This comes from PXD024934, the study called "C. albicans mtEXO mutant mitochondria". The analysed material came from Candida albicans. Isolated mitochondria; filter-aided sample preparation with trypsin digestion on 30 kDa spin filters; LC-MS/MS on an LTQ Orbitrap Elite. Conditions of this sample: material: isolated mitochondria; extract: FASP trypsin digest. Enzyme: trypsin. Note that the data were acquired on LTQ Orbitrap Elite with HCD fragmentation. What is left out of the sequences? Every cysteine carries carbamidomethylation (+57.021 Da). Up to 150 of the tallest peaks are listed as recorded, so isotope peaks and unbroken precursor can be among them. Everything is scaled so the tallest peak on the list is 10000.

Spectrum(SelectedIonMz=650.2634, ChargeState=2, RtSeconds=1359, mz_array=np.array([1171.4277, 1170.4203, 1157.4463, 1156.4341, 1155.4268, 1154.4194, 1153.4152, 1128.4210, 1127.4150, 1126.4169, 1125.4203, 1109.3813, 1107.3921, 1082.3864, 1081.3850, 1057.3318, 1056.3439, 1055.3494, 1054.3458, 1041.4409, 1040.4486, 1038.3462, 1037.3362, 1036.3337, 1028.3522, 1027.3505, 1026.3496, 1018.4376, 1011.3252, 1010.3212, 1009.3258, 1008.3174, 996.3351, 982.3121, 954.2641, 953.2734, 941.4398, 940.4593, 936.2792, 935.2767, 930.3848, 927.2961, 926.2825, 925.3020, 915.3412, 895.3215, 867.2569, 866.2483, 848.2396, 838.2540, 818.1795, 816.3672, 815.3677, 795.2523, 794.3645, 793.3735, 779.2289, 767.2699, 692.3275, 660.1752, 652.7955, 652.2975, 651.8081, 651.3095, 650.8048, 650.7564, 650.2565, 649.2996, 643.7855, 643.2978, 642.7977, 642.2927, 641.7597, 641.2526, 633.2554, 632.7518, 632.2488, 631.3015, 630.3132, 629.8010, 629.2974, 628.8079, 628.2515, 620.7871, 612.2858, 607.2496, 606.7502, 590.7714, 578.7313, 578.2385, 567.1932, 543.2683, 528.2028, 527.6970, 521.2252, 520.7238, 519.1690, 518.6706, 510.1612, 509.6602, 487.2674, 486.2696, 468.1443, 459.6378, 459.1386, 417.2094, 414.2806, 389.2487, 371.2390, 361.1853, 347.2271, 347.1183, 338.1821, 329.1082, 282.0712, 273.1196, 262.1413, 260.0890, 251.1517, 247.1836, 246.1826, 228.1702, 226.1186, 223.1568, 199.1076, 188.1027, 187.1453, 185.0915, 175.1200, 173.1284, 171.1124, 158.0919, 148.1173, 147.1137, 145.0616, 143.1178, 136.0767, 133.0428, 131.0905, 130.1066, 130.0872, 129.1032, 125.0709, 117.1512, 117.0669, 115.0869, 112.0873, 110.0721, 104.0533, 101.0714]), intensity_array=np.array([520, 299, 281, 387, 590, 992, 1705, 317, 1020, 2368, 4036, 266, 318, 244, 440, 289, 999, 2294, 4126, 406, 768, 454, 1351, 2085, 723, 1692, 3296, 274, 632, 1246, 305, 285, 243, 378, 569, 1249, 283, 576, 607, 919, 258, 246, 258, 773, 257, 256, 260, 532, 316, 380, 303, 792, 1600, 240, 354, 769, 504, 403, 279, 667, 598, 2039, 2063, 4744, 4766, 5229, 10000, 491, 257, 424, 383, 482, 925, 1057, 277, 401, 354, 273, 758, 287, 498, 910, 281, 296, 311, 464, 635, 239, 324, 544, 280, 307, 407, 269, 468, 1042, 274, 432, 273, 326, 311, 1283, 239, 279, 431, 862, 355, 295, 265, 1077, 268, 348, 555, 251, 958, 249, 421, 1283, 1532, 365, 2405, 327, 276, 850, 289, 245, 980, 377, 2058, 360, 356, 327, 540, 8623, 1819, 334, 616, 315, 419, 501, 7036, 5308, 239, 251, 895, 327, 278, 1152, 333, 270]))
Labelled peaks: none made
ID: no peptide assigned